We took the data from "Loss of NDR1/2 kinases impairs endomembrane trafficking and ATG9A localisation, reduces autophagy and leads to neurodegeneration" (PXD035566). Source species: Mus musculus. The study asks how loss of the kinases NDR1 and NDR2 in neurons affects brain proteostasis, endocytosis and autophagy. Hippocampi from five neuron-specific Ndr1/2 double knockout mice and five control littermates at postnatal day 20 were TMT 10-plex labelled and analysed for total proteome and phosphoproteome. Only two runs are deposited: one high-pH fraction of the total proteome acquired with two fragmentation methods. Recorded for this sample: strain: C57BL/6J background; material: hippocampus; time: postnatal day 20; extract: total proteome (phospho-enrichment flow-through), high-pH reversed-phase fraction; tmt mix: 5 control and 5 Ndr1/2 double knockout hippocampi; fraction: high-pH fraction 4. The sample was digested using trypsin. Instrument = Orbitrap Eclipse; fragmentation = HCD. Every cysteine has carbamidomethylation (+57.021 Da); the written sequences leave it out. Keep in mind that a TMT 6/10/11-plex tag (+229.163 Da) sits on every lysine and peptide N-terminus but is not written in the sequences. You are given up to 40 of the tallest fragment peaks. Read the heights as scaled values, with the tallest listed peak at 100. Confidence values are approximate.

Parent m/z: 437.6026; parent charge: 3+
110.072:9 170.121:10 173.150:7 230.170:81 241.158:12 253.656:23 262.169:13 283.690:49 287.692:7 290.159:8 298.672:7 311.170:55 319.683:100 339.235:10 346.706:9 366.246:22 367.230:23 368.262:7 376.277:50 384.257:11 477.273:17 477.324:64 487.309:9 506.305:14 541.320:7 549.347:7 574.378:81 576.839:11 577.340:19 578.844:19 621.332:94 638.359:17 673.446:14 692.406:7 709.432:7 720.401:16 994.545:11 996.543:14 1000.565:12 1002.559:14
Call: HRDVPTK (0.99)
Molecular formula: C52[13C]8H101N15[15N]2O15
Calculated mass: 1309.7872 Da
Precursor mass error: -0.9 ppm
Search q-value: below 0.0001
From protein: Phytanoyl-CoA hydroxylase-interacting protein (Phyhip, Q8K0S0)
Residues: 54-60
Precursor neutral mass: 1309.786 Da
Peak assignments: 110.072: imm. H | 230.170: whole tag | 253.656: b2-NH3++ | 262.169: b2++ | 287.692: y3++ | 311.170: b3-NH3++ | 319.683: b3++ | 339.235: a1+ | 367.230: b1+ | 376.277: y1+ | 477.324: y2+ | 506.305: b2-NH3+ | 574.378: y3+ | 621.332: b3-NH3+ | 638.359: b3+ | 673.446: y4+ | 720.401: b4-NH3+